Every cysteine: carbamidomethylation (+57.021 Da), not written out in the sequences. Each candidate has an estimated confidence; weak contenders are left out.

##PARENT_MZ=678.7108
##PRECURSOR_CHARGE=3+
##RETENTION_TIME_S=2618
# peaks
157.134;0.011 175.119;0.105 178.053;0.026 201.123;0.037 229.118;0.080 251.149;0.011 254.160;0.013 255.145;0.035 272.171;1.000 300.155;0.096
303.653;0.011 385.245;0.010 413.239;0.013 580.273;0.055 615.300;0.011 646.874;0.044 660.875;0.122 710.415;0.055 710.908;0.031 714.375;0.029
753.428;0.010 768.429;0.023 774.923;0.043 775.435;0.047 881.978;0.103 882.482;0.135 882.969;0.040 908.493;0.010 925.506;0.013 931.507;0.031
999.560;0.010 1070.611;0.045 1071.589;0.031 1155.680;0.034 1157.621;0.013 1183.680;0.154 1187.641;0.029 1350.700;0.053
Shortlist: {"LDAIYGRPIALHVEVDPR": "99%"}
Molecular formula: C92H148N26O26
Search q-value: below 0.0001
Organism: Amycolatopsis mediterranei
Measured neutral mass: 2033.111 Da
Order not shown by the fragments: L1-D2, Y5-I9, A10-L11, V15-D16
Fragment assignments: y1 (175.12), y2 (272.17), y6 (714.38), b2 (229.12), b3 (300.16), b4 (413.24), b9 (999.56), b11 (1183.68), b12++ (660.88), b13++ (710.42), b14++ (774.92), b16++ (881.98), y2-H2O (254.16), y2-NH3 (255.15), a2 (201.12), a4 (385.25), a11 (1155.68), internal LH (251.15), b16++ isotope (882.48)

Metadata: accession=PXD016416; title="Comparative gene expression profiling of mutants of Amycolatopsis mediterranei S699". The analysed material came from Amycolatopsis mediterranei S699. Cells lysed in SDS/DTT buffer with heat-freeze cycles and bead beating, acetone/TCA precipitation, trypsin digestion (in-solution or in-gel), nanoLC C18 reversed-phase with data-dependent MS/MS on an Orbitrap. Enzymatic digestion was performed using trypsin. The instrument used was Q Exactive.